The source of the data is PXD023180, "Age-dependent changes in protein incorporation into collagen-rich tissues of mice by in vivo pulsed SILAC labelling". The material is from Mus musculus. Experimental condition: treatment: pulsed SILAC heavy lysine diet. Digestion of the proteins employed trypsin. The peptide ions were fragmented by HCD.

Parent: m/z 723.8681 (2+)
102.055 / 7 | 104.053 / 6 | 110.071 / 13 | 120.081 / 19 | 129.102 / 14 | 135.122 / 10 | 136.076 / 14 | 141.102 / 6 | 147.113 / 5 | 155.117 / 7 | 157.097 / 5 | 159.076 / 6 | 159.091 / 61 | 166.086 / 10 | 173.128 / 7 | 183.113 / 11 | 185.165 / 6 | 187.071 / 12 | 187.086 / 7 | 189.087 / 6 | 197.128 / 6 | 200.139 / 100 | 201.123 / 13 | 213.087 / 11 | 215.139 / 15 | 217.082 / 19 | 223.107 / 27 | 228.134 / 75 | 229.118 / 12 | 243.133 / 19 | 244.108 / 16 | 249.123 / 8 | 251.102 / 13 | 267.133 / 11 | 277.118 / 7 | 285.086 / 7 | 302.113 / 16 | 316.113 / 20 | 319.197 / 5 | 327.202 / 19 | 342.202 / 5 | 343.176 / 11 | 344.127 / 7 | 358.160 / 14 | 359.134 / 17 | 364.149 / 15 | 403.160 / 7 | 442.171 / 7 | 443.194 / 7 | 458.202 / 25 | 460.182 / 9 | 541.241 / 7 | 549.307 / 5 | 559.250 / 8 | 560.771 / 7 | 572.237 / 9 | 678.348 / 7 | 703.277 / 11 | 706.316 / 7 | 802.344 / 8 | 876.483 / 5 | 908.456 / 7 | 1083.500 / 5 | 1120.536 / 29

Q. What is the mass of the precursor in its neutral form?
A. 1445.722 Da. Working: subtract the proton mass 1.00728 from the m/z, then multiply by 2.

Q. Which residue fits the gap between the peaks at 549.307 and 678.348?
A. Observed difference: 129.041. Matching residue: glutamate (E). Residue mass: 129.043.

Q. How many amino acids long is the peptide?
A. 13 amino acid residues.

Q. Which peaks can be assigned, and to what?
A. 102.055 E immonium, 104.053 M immonium, 129.102 y1-H2O+, 147.113 y1+, 200.139 a2+, 201.123 y2-NH3+, 228.134 b2+, 319.197 y3+, 327.202 b3+, 344.127 PDM internal, 443.194 VPDM internal, 549.307 y5+, 560.771 y10++, 572.237 PDMVE internal, 678.348 y6+, 703.277 PDMVEM internal, 908.456 y8+, 1120.536 y10+

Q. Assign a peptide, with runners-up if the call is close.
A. {"NIVPDMVEMVTAK": "very high"}

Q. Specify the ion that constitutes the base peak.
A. The ion a2+ accounts for m/z 200.139: the first 2 residues (NI), charge 1+, minus CO.

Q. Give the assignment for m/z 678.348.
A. m/z 678.348 is labelled y6+, which refers to the last 6 residues (EMVTAK), charge 1+.